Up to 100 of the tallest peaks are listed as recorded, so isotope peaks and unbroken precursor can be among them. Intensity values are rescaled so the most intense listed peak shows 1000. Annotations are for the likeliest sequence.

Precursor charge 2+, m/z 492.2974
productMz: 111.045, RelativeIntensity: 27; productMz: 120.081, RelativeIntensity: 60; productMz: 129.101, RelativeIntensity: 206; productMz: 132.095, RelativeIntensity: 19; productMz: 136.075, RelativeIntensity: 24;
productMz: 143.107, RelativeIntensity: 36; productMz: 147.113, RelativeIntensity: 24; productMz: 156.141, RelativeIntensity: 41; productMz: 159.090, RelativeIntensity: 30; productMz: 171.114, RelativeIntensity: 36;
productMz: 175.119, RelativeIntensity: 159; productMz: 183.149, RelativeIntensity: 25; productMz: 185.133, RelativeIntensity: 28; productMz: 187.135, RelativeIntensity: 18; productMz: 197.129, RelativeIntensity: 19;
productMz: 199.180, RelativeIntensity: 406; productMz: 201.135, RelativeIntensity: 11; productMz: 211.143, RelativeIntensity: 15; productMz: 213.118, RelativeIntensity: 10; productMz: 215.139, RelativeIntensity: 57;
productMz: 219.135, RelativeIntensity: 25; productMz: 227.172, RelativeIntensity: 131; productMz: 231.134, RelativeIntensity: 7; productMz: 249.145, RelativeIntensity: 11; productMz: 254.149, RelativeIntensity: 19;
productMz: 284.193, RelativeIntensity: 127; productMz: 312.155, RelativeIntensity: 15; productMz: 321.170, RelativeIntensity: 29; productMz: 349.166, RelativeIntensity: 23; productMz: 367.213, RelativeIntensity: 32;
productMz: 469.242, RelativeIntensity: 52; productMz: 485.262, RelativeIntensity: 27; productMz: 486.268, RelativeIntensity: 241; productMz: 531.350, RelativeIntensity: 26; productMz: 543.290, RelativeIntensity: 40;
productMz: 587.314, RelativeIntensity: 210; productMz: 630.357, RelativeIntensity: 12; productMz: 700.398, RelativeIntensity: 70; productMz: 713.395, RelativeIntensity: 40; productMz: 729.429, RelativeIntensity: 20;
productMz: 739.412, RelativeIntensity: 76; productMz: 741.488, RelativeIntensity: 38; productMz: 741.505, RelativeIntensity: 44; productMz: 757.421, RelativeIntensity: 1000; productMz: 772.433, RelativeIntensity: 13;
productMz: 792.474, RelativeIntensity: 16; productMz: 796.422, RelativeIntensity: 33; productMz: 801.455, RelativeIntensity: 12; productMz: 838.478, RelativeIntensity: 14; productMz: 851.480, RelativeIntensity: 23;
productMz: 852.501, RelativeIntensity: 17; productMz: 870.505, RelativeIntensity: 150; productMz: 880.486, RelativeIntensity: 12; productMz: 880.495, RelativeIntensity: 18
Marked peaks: 175.119 -> y(1) +R | 486.268 -> y(4) +PVD | 587.314 -> y(5) +T | 700.398 -> y(6) +L | 757.421 -> y(7) +G | 870.505 -> y(8) +L | 227.172 -> b(2) +LL | 284.193 -> b(3) +G | 469.242 -> y(4)-NH3 | 739.412 -> y(7)-H2O | 852.501 -> y(8)-H2O | 199.180 -> a(2) | 171.114 -> internal LG | 197.129 -> internal PV | 215.139 -> internal LT | 312.155 -> internal PVD
Call: LLGLTPVDR
Certainty: firm, 99%
Modifications: none
Calculated monoisotopic mass: 982.5811 Da
Mass error: -0.9 ppm
Matched intensity: 71%

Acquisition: Cleaved with trypsin.